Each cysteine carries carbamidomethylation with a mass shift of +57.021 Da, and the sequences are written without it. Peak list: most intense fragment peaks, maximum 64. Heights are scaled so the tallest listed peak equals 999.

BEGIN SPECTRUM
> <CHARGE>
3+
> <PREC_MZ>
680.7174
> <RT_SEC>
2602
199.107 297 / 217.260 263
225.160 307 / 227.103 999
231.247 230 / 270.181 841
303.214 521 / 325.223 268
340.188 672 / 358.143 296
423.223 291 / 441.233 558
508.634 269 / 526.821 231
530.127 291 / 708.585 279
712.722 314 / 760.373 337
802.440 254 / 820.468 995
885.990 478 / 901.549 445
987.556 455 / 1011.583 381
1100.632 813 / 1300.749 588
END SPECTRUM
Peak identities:
| m/z | ion |
|---|---|
| 270.181 | b3 |
| 340.188 | int. PEI |
| 358.143 | int. MPE |
| 441.233 | int. PEIT |
| 820.468 | y15++ |
| 885.990 | y16++ |
| 987.556 | y9 |
| 1100.632 | y10 |
| 1300.749 | y12 |
Leading candidate: VGIMPEITVIELKKGENVA
Reliability: 90%
Modifications: none; Formula: C91H158N22O28S; Calculated mass: 2039.1337 Da; Intensity explained: 49%; Cleavages seen: 5 of 18; Protein match: Metallophosphoesterase (Fjoh_1623, A5FJG5); Protein positions: 393-411; Precursor neutral mass: 2039.130 Da

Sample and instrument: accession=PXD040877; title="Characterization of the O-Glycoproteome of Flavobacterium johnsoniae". Sample organism: Flavobacterium johnsoniae UW101. The proteins had been digested by trypsin. The spectra were recorded on Orbitrap Fusion Lumos.